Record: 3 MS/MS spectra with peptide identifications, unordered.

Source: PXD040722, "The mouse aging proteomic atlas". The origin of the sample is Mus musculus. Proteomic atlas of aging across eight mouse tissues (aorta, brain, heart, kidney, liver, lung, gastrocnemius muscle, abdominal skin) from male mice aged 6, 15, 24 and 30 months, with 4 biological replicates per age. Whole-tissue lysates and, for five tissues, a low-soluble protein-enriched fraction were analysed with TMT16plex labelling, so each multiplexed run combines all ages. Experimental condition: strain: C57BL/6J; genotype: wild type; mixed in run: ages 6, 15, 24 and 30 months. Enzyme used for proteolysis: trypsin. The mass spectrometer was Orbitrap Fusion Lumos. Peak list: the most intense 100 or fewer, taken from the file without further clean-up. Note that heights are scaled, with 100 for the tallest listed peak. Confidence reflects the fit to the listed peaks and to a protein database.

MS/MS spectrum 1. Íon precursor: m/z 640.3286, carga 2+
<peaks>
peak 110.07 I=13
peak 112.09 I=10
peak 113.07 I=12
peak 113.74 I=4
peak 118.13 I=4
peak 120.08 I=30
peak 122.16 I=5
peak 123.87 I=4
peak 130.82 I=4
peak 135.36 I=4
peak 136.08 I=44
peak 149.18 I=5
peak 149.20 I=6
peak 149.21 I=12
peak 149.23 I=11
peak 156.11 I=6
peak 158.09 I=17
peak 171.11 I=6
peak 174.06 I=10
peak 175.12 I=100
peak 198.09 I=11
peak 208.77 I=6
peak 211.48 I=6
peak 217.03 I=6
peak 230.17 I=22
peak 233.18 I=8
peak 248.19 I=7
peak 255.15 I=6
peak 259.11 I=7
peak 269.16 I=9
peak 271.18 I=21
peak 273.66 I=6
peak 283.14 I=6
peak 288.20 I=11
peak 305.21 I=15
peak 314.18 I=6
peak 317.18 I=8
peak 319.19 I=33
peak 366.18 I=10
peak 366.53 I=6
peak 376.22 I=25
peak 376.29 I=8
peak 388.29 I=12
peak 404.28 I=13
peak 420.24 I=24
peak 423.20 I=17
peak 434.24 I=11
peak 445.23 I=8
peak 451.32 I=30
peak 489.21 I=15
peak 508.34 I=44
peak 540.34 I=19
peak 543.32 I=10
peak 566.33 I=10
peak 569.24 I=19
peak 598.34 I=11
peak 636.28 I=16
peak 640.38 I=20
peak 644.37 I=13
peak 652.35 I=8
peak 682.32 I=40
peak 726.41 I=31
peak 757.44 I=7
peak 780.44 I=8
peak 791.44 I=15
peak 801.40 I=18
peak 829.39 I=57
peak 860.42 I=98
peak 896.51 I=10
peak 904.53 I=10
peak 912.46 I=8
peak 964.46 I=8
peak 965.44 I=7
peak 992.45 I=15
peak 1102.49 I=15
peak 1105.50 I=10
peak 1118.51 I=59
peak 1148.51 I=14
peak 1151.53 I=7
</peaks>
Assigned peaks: 175.12 (y1 +R) | 288.20 (y2 +L) | 598.34 (y4 +FY) | 860.42 (y6 +C[+45.9877]L) | 420.24 (b1 +[+304.2071]-D) | 569.24 (b2 +C[+45.9877]) | 682.32 (b3 +L) | 829.39 (b4 +F) | 992.45 (b5 +Y) | 158.09 (y1-NH3) | 271.18 (y2-NH3) | 434.24 (y3-NH3) | 801.40 (a4) | 964.46 (a5) | 112.09 (imm R-NH3) | 120.08 (imm F) | 136.08 (imm Y) | 305.21 (tag ion)
Sequences that fit:
1. [+304.2071]-DC[+45.9877]LFYLR	90%

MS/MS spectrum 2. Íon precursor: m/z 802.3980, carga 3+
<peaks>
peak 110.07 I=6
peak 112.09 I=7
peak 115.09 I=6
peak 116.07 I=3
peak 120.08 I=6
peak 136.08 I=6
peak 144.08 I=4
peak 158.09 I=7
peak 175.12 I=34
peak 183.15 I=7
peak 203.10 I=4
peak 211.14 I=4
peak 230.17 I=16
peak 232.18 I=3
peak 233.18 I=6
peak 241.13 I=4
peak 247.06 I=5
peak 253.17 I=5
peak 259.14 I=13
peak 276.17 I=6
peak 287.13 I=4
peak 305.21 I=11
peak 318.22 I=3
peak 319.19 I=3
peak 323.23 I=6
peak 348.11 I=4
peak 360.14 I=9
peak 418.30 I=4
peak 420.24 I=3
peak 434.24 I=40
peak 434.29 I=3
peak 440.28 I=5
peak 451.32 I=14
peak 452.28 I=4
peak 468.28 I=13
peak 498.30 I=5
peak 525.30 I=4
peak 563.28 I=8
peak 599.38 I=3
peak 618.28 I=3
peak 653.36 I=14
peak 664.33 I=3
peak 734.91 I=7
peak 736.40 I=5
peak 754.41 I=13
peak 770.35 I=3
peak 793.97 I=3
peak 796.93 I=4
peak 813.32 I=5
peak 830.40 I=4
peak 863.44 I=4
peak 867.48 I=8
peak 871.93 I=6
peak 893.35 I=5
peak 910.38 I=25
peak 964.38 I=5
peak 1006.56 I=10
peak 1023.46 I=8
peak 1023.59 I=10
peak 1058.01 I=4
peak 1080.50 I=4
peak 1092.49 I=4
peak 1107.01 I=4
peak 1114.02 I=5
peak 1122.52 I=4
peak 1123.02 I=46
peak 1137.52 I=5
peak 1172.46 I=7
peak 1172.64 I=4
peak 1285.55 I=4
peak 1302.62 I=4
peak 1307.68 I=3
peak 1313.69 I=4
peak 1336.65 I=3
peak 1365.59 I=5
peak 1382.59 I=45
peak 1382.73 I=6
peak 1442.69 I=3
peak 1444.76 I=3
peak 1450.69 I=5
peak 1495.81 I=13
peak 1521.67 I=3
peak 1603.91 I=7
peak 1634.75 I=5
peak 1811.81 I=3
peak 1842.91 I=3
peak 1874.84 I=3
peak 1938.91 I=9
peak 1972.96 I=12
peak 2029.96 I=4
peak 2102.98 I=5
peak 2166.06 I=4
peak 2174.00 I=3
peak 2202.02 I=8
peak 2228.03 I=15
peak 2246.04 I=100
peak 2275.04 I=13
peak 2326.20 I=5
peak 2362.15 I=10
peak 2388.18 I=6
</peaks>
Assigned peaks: 175.12 (y1 +R) | 276.17 (y2 +T) | 434.24 (y4 +GT) | 563.28 (y5 +E) | 664.33 (y6 +T) | 813.32 (y7 +C[+45.9877]) | 910.38 (y8 +P) | 1023.46 (y9 +L) | 1172.46 (y10 +C[+45.9877]) | 1285.55 (y11 +I) | 1382.59 (y12 +P) | 468.28 (b1 +[+304.2071]-Y) | 525.30 (b2 +G) | 653.36 (b3 +Q) | 754.41 (b4 +T) | 867.48 (b5 +L) | 1023.59 (b6 +R) | 1382.73 (b9 +PIC[+45.9877]) | 1495.81 (b10 +L) | 796.93 (b11^2 +P) | 1842.91 (b13 +C[+45.9877]T) | 158.09 (y1-NH3) | 259.14 (y2-NH3) | 893.35 (y8-NH3) | 1521.67 (y13-NH3) | 1634.75 (y14-NH3) | 736.40 (b4-H2O) | 1006.56 (b6-NH3) | 440.28 (a1) | 183.15 (int. PI-CO) | 203.10 (int. TT) | 211.14 (int. PI) | 247.06 (int. PC[+45.9877]) | 287.13 (int. GQT) | 348.11 (int. PC[+45.9877]T) | 360.14 (int. PIC[+45.9877]) | 112.09 (imm R-NH3) | 136.08 (imm Y) | 305.21 (tag ion)
Sequences that fit:
1. [+304.2071]-YGQTLRPIC[+45.9877]LPC[+45.9877]TEGTTR	90%

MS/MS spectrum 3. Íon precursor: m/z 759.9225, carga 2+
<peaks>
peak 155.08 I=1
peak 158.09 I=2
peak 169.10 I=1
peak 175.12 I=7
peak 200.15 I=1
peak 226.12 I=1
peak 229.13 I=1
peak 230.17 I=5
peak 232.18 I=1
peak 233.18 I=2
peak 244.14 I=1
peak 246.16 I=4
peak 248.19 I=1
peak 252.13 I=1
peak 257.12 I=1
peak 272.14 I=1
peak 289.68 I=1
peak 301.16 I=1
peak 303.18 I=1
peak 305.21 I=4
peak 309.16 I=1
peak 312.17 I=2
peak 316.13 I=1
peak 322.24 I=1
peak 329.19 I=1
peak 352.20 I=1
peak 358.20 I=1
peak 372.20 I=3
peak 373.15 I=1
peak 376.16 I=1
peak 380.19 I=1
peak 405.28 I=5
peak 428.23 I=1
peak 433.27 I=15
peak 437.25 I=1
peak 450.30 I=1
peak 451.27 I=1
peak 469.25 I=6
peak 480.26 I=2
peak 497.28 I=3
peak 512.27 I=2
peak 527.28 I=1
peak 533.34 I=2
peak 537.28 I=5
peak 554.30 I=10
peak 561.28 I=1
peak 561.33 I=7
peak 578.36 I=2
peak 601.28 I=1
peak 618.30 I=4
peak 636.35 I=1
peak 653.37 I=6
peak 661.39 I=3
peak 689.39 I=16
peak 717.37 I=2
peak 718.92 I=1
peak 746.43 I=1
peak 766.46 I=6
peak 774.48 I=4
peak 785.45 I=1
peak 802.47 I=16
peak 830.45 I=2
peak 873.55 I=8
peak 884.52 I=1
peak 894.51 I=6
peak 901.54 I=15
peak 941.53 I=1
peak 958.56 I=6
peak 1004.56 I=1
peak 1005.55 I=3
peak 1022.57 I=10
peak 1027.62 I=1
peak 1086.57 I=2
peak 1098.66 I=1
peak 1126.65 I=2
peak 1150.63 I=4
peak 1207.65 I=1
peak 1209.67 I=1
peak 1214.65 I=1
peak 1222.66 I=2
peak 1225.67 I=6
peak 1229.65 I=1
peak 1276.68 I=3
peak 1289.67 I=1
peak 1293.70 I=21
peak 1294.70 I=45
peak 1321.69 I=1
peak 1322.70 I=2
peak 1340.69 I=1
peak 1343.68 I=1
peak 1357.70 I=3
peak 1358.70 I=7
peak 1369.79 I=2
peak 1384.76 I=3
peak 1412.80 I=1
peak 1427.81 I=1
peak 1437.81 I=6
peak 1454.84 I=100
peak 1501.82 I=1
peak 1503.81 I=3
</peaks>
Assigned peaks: 175.12 (y1 +R) | 246.16 (y2 +A) | 561.28 (y5 +PAM(ox)) | 618.30 (y6 +G) | 717.37 (y7 +V) | 830.45 (y8 +L) | 1086.57 (y10 +QQ) | 433.27 (b1 +(tmtpro)-Q) | 561.33 (b2 +Q) | 689.39 (b3 +Q) | 802.47 (b4 +L) | 901.54 (b5 +V) | 958.56 (b6 +G) | 1126.65 (b8 +PA) | 158.09 (y1-NH3) | 229.13 (y2-NH3) | 329.19 (y3-CH4SO) | 376.16 (y3-NH3) | 497.28 (y5-CH4SO) | 554.30 (y6-CH4SO) | 601.28 (y6-NH3) | 653.37 (y7-CH4SO) | 766.46 (y8-CH4SO) | 894.51 (y9-CH4SO) | 1022.57 (y10-CH4SO) | 785.45 (b4-NH3) | 884.52 (b5-NH3) | 941.53 (b6-NH3) | 405.28 (a1) | 533.34 (a2) | 661.39 (a3) | 774.48 (a4) | 873.55 (a5) | 1098.66 (a8) | 226.12 (int. GPA) | 316.13 (int. PAM(ox)) | 373.15 (int. GPAM(ox)) | 305.21 (tag ion)
Sequences that fit:
1. (tmtpro)-QQQLVGPAM(ox)AR	99%
Calculated mass: 1517.8309 Da
Mass error: -0.3 ppm